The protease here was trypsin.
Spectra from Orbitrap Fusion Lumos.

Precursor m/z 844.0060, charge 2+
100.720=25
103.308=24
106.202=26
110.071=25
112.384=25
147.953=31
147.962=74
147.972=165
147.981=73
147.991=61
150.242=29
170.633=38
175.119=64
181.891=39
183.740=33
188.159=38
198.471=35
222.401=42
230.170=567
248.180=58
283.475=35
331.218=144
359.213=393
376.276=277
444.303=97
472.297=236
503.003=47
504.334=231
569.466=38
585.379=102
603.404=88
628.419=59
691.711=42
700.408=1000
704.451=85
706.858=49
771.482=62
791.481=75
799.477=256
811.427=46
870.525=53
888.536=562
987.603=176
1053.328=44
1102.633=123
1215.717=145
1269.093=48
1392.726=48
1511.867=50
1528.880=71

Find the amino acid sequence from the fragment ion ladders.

The uncharged mass of the precursor at m/z 844.0060 (2+) is 1685.997 Da.

Series: y; read from: C-terminus; start: water plus a proton (19.018):
y1 376.276: +357.258 = K(+229.16)
y2 504.334: +128.058 = Q
y3 603.404: +99.070 = V
y4 704.451: +101.047 = T
y5 791.481: +87.030 = S
y6 888.536: +97.055 = P
y7 987.603: +99.067 = V
y8 1102.633: +115.030 = D
y9 1215.717: +113.084 = L/I
From the last y ion to the intact peptide (MH+): 471.29 = a gap that may be E + L/I, after taking off the terminal +229.16 (this step gives no order)

From a start of one proton (1.007), the b ions read from the N-terminal end:
b1 359.213: +358.206 = E with the terminal +229.16
b2 472.297: +113.084 = L/I
b3 585.379: +113.082 = L/I
b4 700.408: +115.029 = D
b5 799.477: +99.069 = V

The match is the peptide (tmt)-EILDVPSTVQK(tmt). Its calculated mass is 1685.997 Da. The mass differences alone cannot distinguish L from I.

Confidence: 99%
Fragment annotation: whole tag = 230.170, a1 = 331.218, b1 = 359.213, y1 = 376.276, a2 = 444.303, b2 = 472.297, y2 = 504.334, b3 = 585.379, y3 = 603.404, b4 = 700.408, y4 = 704.451, a5 = 771.482, y5 = 791.481, b5 = 799.477, y6-H2O = 870.525, y6 = 888.536, y7 = 987.603, y8 = 1102.633, y9 = 1215.717